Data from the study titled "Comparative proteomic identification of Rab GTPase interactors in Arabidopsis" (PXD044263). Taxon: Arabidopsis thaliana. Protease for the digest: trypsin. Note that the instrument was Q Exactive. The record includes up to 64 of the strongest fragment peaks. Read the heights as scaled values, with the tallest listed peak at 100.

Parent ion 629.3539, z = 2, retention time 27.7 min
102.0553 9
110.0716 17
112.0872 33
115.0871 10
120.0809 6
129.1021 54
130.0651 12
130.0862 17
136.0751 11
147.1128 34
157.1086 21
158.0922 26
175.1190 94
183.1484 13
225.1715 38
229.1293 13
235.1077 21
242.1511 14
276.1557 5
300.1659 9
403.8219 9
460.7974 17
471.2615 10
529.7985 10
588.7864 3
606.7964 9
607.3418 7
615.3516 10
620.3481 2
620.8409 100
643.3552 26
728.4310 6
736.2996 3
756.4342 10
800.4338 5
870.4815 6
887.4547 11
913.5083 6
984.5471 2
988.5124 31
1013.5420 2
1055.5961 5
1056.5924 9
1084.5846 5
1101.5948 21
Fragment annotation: y1 at 175.12 | y6 at 615.35 | y8 at 800.43 | y9 at 887.45 | y10 at 988.51 | y11 at 1101.59 | b6 at 643.36 | b7 at 756.43 | b8 at 870.48 | b9(2+) at 471.26 | y1-18 at 157.11 | y1-17 at 158.09 | y2-17 at 229.13 | y3-17 at 300.17 | y11-17 at 1084.58 | parent-18(2+) at 620.35 | parent-17(2+) at 620.84 | internal QL at 242.15 | imm(R-17) at 112.09
Leading candidate: RITSGQLNAAAR
Match probability: 99%
Mods: none | Formula: C51H92N20O17 | Theoretical neutral mass: 1256.6949 Da | Intensity explained: 57% | Cleavages seen: 9 of 11 | Measured neutral mass: 1256.693 Da | Residues whose order the peaks leave open: G5-Q6